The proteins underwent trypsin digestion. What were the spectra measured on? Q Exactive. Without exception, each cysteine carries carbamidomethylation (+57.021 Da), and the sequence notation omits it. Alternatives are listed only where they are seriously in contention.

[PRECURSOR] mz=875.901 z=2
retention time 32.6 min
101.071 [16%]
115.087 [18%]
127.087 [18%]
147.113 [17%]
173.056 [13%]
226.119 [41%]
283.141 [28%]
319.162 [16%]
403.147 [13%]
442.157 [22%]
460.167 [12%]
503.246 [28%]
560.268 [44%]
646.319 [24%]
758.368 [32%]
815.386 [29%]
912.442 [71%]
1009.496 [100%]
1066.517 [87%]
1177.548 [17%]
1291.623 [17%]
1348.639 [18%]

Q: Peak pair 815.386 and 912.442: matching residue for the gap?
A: Peak-to-peak difference 97.056; matches proline (P), residue mass 97.053.

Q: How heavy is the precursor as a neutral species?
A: It comes to 1749.787 Da, via (m/z − 1.00728) × 2.

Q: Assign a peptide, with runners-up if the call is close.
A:
- N[Deamidated]GETGPQGPPGPTGPSGDK: 95%

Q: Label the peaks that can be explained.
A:
- 101.071: imm Q
- 147.113: y1
- 173.056: b2
- 226.119: int. PQ
- 283.141: int. GPQ
- 319.162: y3
- 403.147: b4
- 442.157: b5-H2O
- 460.167: b5
- 503.246: y5
- 560.268: y6
- 646.319: y14 2+
- 758.368: y8
- 815.386: y9
- 912.442: y10
- 1009.496: y11
- 1066.517: y12
- 1177.548: y13-NH3
- 1291.623: y14
- 1348.639: y15